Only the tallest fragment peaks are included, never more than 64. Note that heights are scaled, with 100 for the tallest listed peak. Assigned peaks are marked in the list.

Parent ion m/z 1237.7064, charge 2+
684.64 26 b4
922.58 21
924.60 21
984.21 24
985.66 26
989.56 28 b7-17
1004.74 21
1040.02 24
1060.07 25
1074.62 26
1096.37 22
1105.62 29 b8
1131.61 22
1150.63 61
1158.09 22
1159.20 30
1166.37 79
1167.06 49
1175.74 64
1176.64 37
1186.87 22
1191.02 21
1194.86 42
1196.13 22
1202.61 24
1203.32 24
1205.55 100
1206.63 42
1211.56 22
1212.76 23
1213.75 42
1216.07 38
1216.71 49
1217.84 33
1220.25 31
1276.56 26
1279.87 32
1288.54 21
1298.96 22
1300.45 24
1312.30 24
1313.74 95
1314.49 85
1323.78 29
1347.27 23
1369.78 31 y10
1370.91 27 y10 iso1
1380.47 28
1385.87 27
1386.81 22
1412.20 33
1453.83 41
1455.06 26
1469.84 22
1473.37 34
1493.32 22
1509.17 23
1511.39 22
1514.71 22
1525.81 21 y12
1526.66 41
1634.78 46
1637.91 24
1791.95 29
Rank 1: (+229.16)-LLVEHQGVSFLLAEMAMK(+229.16)
Posterior probability: 60%
Other possibilities: something else 40%
Precursor neutral mass: 2473.398 Da

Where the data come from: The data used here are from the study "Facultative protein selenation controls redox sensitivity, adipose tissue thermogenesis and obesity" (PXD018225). Sampled organism(s): Mus musculus. Proteolysis: trypsin. These are CID spectra acquired on LTQ Orbitrap Velos. Fragment tolerance: 0.5 m/z.